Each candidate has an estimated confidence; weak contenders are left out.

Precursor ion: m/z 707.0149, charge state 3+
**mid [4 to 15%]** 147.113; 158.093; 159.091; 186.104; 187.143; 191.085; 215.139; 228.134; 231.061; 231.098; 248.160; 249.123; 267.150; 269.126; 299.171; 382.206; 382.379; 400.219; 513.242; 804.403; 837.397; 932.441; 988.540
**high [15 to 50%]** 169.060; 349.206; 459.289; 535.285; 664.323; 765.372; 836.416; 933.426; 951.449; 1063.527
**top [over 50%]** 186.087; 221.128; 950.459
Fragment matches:
  147.113 y1
  248.160 y2
  349.206 y3
  535.285 y4
  664.323 y5
  765.372 y6
  836.416 y7
  950.459 y8
  1063.527 y9
  186.087 b2
  299.171 b3
  400.219 b4
  932.441 y8-H2O
  933.426 y8-NH3
  169.060 b2-NH3
  382.206 b4-H2O
  158.093 a2
  187.143 internal IT-CO
  215.139 internal IT
  228.134 internal IN
  231.061 internal DD
  231.098 internal TE
  159.091 Imm-W
Peptide: GQITINAGDDAINATEWTTK 99%
Modified residues: none
Formula: C90H143N25O34
Calculated monoisotopic mass: 2118.0229 Da
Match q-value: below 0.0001
Source protein: Carbohydrate-binding domain-containing protein (IGS65_007965, A0AAX1K1I4)
Location: 397-416
Species: Streptococcus mutans
Neutral mass: 2118.023 Da
Stretches of unproven order: G1-Q2, I5-A11

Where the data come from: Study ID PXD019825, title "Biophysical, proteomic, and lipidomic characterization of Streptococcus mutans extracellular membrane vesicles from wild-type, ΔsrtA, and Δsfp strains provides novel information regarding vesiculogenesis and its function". Derived from Streptococcus mutans serotype C. Experimental condition: material: cytoplasmic membrane; medium: Terleckyj defined medium; genotype: sfp deletion. Proteins were cut into peptides with trypsin. These spectra were measured on Q Exactive HF.